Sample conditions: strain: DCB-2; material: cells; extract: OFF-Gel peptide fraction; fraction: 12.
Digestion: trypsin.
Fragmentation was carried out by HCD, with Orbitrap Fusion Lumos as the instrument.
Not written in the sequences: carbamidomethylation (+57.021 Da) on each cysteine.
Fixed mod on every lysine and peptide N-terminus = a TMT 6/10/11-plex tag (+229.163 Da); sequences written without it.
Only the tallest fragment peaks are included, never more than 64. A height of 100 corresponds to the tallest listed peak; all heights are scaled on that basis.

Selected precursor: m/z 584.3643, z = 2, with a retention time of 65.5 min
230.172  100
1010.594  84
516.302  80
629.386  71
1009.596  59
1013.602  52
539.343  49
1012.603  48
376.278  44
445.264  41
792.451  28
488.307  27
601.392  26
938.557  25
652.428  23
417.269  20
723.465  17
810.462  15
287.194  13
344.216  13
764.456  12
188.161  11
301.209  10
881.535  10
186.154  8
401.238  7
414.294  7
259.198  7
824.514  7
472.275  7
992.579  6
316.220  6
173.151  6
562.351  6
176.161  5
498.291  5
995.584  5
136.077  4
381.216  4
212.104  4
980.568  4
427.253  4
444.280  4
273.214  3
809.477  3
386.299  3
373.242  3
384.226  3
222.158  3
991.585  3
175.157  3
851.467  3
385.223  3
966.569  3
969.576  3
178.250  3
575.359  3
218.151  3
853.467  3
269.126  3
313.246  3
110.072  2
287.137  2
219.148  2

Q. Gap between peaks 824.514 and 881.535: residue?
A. Here the gap is 57.021, a match for glycine (G) with its residue mass of 57.021.

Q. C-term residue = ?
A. K (lysine).

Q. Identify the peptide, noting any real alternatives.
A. {"GGTALYK": "firm"}

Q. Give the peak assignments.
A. 136.077 is Imm-Y | 230.172 is whole tag | 259.198 is a_1 | 287.194 is b_1 | 316.220 is a_2 | 344.216 is b_2 | 376.278 is y_1 | 417.269 is a_3 | 427.253 is b_3-H2O | 445.264 is b_3 | 488.307 is a_4 | 498.291 is b_4-H2O | 516.302 is b_4 | 539.343 is y_2 | 575.359 is prec-H2O^2 | 601.392 is a_5 | 629.386 is b_5 | 652.428 is y_3 | 723.465 is y_4 | 764.456 is a_6 | 792.451 is b_6 | 824.514 is y_5 | 881.535 is y_6

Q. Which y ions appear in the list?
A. y1, y2, y3, y4, y5 and y6.

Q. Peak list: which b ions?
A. b1, b2, b3, b4, b5 and b6.